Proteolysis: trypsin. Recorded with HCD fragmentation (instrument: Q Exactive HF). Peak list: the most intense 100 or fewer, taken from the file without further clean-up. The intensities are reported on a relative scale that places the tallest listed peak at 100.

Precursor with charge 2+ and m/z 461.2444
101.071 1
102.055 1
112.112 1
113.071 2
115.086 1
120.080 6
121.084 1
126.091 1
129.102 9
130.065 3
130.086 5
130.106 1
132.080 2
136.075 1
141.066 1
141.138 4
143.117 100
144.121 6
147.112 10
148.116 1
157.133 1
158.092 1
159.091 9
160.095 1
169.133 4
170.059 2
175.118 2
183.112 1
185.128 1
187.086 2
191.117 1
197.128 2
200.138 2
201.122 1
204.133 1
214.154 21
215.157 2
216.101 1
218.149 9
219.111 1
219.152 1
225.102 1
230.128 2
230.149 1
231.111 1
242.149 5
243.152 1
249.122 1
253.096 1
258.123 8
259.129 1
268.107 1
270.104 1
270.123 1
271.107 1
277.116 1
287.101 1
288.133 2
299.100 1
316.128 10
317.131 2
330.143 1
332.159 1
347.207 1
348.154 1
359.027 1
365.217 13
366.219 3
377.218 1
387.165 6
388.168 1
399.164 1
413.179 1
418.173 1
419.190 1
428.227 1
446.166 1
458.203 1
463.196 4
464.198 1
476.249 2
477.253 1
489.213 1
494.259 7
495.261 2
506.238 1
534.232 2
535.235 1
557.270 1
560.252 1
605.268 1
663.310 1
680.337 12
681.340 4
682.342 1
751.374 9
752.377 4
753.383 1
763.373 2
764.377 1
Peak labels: 147.11 y1 +K | 218.15 y2 +A | 365.22 y3 +F | 494.26 y4 +E | 680.34 y5 +W | 751.37 y6 +A | 242.15 b2 +(+57.02)-LA | 428.23 b3 +W | 557.27 b4 +E | 129.10 y1-H2O | 130.09 y1-NH3 | 200.14 y2-H2O | 201.12 y2-NH3 | 347.21 y3-H2O | 476.25 y4-H2O | 663.31 y5-NH3 | 332.16 y5-NH3²⁺ | 143.12 a1 | 214.15 a2 | 191.12 int. FA-CO | 219.11 int. FA | 230.13 int. AW-CO | 249.12 int. EF-CO | 258.12 int. AW | 277.12 int. EF | 288.13 int. WE-CO | 316.13 int. WE | 330.14 int. EFA-H2O | 348.15 int. EFA | 387.17 int. AWE | 463.20 int. WEF | 534.23 int. AWEF | 102.06 E immonium | 120.08 F immonium | 159.09 W immonium | 121.08 F immonium M+1 | 130.11 y1-H2O M+1 | 144.12 a1 M+1 | 148.12 y1 M+1 | 160.10 W immonium M+1 | 215.16 a2 M+1 | 219.15 y2 M+1 | 243.15 b2 M+1 | 259.13 int. AW M+1 | 317.13 int. WE M+1 | 366.22 y3 M+1 | 388.17 int. AWE M+1 | 464.20 int. WEF M+1 | 477.25 y4-H2O M+1 | 495.26 y4 M+1 | 535.24 int. AWEF M+1 | 681.34 y5 M+1 | 682.34 y5 M+2 | 752.38 y6 M+1 | 753.38 y6 M+2
Top hit: (+57.02)-LAWEFAK
Assignment confidence: fairly high, 90%
PTMs: carbamidomethylation on the N-terminus
Chemical formula: C45H64N10O11
Theoretical neutral mass: 920.4756 Da
Intensity explained: 87%
Bond coverage: 6 of 6
Measured neutral mass: 920.474 Da